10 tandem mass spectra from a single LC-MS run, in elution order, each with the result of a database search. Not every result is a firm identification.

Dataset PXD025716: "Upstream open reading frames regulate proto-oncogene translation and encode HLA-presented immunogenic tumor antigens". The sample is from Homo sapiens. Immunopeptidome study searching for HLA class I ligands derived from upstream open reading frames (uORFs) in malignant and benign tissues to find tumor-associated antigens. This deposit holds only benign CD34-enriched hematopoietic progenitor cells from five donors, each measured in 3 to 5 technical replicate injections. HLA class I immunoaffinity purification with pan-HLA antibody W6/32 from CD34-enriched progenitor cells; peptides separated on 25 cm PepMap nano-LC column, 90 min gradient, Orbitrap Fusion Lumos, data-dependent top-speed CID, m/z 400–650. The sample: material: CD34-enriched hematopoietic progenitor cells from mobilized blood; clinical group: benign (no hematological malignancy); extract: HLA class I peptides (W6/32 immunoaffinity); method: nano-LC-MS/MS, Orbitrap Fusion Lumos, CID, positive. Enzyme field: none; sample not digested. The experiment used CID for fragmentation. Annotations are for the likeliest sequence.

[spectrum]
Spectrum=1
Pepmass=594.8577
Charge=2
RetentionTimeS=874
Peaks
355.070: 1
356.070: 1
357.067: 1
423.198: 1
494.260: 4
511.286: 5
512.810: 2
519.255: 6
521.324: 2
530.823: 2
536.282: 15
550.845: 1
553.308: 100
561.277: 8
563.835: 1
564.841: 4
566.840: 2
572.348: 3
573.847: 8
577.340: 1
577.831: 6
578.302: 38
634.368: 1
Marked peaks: 634.368: y5
First choice: KRNRRQLAF
Confidence in the match: uncertain
Neutral mass: 1187.701 Da

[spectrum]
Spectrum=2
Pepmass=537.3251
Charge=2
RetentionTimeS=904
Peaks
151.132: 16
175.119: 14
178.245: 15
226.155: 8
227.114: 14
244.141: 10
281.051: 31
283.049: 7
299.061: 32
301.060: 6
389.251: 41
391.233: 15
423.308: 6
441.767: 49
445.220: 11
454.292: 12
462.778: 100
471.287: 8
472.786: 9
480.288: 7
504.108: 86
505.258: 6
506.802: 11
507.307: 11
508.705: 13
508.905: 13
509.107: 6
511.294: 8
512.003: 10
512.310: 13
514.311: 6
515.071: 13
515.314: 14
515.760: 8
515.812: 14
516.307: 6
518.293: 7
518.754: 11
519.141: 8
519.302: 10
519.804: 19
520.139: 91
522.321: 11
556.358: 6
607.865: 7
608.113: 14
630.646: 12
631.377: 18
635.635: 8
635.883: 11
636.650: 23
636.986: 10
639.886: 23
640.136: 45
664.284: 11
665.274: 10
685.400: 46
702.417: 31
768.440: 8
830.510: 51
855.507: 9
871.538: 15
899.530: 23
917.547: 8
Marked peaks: 175.119: y1 | 227.114: b2-NH3 | 244.141: b2 | 389.251: y3 | 518.293: y4 | 556.358: b5 | 631.377: y5 | 685.400: b6 | 702.417: y6 | 768.440: b7-H2O | 830.510: y7 | 871.538: a8 | 899.530: b8
First choice: SRKALETLR
Confidence in the match: secure
Molecular formula: C45H84N16O14 | Monoisotopic mass: 1072.6353 Da | Bond coverage: 6 of 8 | From protein: Induced myeloid leukemia cell differentiation protein Mcl-1 (MCL1, Q07820) | Neutral mass: 1072.636 Da

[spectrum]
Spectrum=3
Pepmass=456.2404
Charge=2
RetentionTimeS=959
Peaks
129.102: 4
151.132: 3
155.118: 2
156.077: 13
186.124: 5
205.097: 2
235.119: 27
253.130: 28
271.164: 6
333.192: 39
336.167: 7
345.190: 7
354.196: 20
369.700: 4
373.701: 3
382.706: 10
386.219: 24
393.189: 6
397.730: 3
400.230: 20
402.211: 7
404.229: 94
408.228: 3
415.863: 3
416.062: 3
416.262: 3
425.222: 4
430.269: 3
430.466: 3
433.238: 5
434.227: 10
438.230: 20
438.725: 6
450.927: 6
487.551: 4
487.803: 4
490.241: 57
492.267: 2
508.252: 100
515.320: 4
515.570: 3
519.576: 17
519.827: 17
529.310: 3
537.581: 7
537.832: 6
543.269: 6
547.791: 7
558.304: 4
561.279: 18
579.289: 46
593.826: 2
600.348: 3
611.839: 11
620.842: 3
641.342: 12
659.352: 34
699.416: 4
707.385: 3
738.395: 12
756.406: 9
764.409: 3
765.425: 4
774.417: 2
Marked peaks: 156.077: y1 | 186.124: internal-GK | 205.097: b2 | 235.119: y2-H2O | 253.130: y2 | 333.192: b3 | 336.167: y3-H2O | 345.190: y7-H2O^2 | 354.196: y7^2 | 369.700: b8-H2O^2 | 373.701: y8-H2O^2 | 382.706: y8^2 | 386.219: b4-H2O | 393.189: y4-H2O | 404.229: b4 | 490.241: y5-H2O | 508.252: y5 | 558.304: b6 | 561.279: y6-H2O | 579.289: y6 | 641.342: b7-H2O | 659.352: b7 | 707.385: y7 | 738.395: b8-H2O | 756.406: b8 | 764.409: y8
First choice: FGKAPGTPH
Confidence in the match: secure
Molecular formula: C42H62N12O11 | Monoisotopic mass: 910.4661 Da | Bond coverage: 7 of 8 | From protein: Large ribosomal subunit protein eL18 (RPL18, Q07020) | Neutral mass: 910.466 Da

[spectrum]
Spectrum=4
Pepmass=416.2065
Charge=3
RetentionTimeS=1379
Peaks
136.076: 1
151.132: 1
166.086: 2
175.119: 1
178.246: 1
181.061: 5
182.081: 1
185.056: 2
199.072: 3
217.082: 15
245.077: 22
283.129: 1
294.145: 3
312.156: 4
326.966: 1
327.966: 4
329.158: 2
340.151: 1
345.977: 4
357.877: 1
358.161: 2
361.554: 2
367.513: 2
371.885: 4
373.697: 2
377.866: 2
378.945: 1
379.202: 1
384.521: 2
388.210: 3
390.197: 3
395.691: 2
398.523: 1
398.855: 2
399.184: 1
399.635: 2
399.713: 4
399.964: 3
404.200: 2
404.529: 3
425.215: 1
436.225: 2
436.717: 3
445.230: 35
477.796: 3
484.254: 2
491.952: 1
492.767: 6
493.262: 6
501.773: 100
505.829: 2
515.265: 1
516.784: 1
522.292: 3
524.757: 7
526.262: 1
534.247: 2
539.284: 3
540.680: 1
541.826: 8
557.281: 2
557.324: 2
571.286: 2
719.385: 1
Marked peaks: 136.076: imm(Y) | 182.081: y1 | 217.082: a2 | 245.077: b2 | 283.129: y2 | 340.151: b3-H2O | 358.161: b3 | 377.866: y9^3 | 379.202: y6-H2O^2 | 388.210: y6^2 | 436.225: y7-H2O^2 | 436.717: y7-NH3^2 | 445.230: y7^2 | 492.767: y8-H2O^2 | 493.262: y8-NH3^2 | 501.773: y8^2 | 524.757: b9-NH3^2 | 539.284: y4
First choice: DEINHVQKTY
Confidence in the match: probable
Molecular formula: C54H83N15O19 | Monoisotopic mass: 1245.5990 Da | Bond coverage: 7 of 9 | From protein: Histone acetyltransferase KAT8 (KAT8, Q9H7Z6) | Neutral mass: 1245.598 Da

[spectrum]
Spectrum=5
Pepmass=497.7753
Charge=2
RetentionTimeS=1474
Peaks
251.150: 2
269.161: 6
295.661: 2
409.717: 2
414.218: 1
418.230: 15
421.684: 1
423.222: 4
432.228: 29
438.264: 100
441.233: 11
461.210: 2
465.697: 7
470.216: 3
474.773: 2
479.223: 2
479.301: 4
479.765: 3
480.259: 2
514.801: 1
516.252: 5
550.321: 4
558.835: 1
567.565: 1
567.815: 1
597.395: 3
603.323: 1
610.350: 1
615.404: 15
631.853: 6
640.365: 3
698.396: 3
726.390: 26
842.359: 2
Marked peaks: 251.150: y2-H2O | 269.161: y2 | 423.222: b8-H2O^2 | 432.228: b8^2 | 479.301: y4 | 516.252: b5 | 698.396: a7 | 726.390: b7
First choice: GRNSTPLHL
Confidence in the match: probable
Molecular formula: C42H71N15O13 | Monoisotopic mass: 993.5356 Da | Bond coverage: 3 of 8 | From protein: Poly [ADP-ribose] polymerase tankyrase-1 (TNKS, O95271) | Neutral mass: 993.536 Da

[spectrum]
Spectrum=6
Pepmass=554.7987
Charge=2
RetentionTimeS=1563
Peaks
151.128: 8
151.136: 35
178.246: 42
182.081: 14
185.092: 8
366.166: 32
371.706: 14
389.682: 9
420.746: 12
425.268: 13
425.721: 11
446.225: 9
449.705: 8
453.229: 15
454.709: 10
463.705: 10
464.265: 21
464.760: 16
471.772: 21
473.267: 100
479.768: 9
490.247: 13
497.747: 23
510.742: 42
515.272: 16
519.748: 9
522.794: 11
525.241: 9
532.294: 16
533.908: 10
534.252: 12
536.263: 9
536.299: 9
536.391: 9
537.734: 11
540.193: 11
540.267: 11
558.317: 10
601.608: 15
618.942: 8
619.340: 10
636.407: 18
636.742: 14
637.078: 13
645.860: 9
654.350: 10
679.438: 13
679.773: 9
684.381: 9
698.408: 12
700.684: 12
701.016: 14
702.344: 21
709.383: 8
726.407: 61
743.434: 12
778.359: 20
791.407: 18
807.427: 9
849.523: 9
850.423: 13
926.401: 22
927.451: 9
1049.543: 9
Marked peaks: 182.081: y1 | 366.166: y3 | 420.746: b7^2 | 464.265: b8^2 | 534.252: y5 | 558.317: b4-NH3 | 726.407: b6-NH3 | 743.434: b6
First choice: RRVYPAPSY
Confidence in the match: secure
Molecular formula: C51H77N15O13 | Monoisotopic mass: 1107.5825 Da | Bond coverage: 4 of 8 | From protein: Roquin-1 (RC3H1, Q5TC82) | Neutral mass: 1107.583 Da

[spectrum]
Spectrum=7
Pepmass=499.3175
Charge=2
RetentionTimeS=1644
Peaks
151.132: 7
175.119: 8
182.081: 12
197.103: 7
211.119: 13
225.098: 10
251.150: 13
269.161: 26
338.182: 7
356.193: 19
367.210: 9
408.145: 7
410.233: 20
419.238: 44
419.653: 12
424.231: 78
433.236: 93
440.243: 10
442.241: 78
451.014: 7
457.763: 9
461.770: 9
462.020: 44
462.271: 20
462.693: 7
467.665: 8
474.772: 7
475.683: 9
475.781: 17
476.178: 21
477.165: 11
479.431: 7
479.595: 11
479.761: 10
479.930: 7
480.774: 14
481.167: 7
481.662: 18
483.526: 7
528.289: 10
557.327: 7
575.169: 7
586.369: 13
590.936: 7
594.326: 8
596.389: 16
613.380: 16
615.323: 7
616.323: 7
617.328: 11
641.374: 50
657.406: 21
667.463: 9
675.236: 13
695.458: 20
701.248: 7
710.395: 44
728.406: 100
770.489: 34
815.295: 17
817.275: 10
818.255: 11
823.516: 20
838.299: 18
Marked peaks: 175.119: y1 | 211.119: b2-NH3 | 586.369: y5 | 596.389: b6 | 657.406: y6 | 667.463: a7 | 695.458: b7 | 770.489: y7 | 823.516: b8
First choice: ARLAALVQR
Confidence in the match: probable
Molecular formula: C43H80N16O11 | Monoisotopic mass: 996.6192 Da | Bond coverage: 6 of 8 | From protein: Coiled-coil domain-containing protein 85B (CCDC85B, Q15834) | Neutral mass: 996.620 Da
Probably mixed in: GRLSNISHL/2 at m/z 498.78, with 269.161: y2 | 356.193: y3 | 528.289: b5 | 641.374: b6 | 728.406: b7

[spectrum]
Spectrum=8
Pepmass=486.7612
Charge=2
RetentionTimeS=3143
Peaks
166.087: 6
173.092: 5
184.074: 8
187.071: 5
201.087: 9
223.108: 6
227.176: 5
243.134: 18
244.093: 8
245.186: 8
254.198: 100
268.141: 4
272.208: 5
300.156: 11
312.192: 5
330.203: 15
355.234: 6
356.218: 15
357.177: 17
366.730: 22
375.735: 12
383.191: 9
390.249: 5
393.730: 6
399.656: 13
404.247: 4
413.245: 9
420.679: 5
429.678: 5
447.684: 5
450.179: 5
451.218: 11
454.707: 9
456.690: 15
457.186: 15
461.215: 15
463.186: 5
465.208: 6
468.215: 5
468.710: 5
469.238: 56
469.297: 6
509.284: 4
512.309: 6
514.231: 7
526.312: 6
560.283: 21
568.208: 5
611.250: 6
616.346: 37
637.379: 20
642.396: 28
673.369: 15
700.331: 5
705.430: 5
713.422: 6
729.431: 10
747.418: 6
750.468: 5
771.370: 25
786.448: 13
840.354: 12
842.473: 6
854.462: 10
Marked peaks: 166.087: y1 | 187.071: b2 | 223.108: y2 | 300.156: b3 | 393.730: y7^2 | 461.215: y4 | 512.309: b5 | 560.283: y5 | 673.369: y6 | 786.448: y7
First choice: GELLVHTGF
Confidence in the match: probable
Molecular formula: C45H69N11O13 | Monoisotopic mass: 971.5076 Da | Bond coverage: 6 of 8 | From protein: Type-1 angiotensin II receptor-associated protein (AGTRAP, Q6RW13) | Neutral mass: 971.508 Da

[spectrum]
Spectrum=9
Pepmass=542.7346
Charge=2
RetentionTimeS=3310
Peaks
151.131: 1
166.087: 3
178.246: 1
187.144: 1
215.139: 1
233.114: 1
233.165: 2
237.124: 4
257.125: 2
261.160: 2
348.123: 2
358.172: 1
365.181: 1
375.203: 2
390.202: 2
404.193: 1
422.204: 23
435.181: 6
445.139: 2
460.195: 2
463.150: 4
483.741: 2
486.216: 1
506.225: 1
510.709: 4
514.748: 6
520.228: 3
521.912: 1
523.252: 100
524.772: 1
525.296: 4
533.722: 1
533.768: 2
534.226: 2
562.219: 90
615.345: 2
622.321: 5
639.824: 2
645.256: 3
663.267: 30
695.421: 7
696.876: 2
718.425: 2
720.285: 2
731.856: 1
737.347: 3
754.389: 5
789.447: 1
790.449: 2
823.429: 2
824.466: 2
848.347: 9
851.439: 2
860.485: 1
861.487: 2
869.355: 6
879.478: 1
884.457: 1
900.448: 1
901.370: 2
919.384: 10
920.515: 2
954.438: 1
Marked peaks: 166.087: y1 | 237.124: y2 | 257.125: internal-GQA | 348.123: b3 | 358.172: internal-TGQA | 365.181: y3 | 404.193: y4-H2O | 422.204: y4 | 445.139: b4-H2O | 463.150: b4 | 506.225: y5-NH3 | 523.252: y5 | 534.226: precursor-NH3^2 | 562.219: b5 | 622.321: y6 | 645.256: b6-H2O | 663.267: b6 | 720.285: b7 | 737.347: y7 | 848.347: b8 | 901.370: b9-H2O | 919.384: b9
First choice: SEMDVTGQAF
Confidence in the match: secure
Molecular formula: C45H69N11O18S | Monoisotopic mass: 1083.4543 Da | Bond coverage: 7 of 9 | Neutral mass: 1083.455 Da

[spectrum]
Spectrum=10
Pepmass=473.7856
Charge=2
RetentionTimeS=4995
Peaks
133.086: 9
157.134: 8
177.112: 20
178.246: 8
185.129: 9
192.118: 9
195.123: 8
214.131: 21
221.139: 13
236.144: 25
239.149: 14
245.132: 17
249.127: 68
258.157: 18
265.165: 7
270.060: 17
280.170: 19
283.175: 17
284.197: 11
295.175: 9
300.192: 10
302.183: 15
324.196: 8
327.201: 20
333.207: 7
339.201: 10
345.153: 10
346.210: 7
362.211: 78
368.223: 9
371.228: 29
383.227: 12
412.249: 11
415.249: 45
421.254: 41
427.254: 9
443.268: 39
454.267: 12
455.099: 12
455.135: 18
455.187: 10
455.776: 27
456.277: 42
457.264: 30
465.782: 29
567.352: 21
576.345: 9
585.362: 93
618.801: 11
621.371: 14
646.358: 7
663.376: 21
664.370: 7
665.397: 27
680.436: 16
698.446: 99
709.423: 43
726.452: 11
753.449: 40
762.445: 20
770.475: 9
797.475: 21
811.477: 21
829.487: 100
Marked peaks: 157.134: a2 | 185.129: b2 | 245.132: internal-IM | 249.127: y2 | 284.197: b3 | 300.192: internal-LVS | 362.211: y3 | 371.228: b4 | 454.267: b5-H2O | 567.352: b6-H2O | 576.345: y5 | 585.362: b6 | 663.376: y6 | 680.436: b7-H2O | 698.446: b7 | 762.445: y7 | 811.477: b8-H2O | 829.487: b8
First choice: ALVSTIIMV
Confidence in the match: secure
Molecular formula: C43H79N9O12S | Monoisotopic mass: 945.5569 Da | Bond coverage: 6 of 8 | From protein: Protein orai-2 (ORAI2, Q96SN7) | Neutral mass: 945.557 Da